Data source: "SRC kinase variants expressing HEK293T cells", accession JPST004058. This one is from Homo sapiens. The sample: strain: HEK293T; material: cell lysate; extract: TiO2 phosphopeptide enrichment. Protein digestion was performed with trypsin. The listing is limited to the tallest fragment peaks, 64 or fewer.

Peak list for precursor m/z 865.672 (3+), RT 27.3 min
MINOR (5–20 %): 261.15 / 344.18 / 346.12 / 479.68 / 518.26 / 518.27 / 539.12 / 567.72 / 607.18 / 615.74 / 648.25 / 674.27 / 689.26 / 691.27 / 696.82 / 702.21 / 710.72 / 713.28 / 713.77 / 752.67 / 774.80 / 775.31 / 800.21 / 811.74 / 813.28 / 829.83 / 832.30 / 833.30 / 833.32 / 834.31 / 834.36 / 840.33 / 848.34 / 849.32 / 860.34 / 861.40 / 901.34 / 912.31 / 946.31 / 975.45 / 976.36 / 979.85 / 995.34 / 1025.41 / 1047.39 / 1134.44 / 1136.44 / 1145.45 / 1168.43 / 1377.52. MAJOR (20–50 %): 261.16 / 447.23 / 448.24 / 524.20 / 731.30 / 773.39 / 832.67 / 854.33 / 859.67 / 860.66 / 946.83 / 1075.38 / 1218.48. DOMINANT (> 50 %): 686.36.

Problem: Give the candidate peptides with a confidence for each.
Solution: QC[Carbamidomethyl]LEDSDAGASNEY[Phospho]DSSPAAWNK
Probability: 98%

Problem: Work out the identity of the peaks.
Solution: y6+ (686.36); y7+ (773.39); y2+ (261.16); y12++ (731.30); precursor-H2O+++ (859.67); y3+ (447.23); y10+ (1218.48); y11++ (674.27); b8-H2O+ (901.34); b11+ (1134.44); y4+ (518.27); b13+ (1377.52); y9+ (975.45); b10+ (1047.39); b9+ (976.36); y13++ (774.80); y21-NH3++ (1145.45); y15-H2O++ (829.83)

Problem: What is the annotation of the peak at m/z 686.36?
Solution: For m/z 686.36, the assignment is y6+: the last 6 residues (PAAWNK), charge 1+.

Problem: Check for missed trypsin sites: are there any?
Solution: The peptide contains none.

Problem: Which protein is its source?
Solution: ATP-dependent DNA helicase Q1 (RECQL, P46063), residues 48 to 70.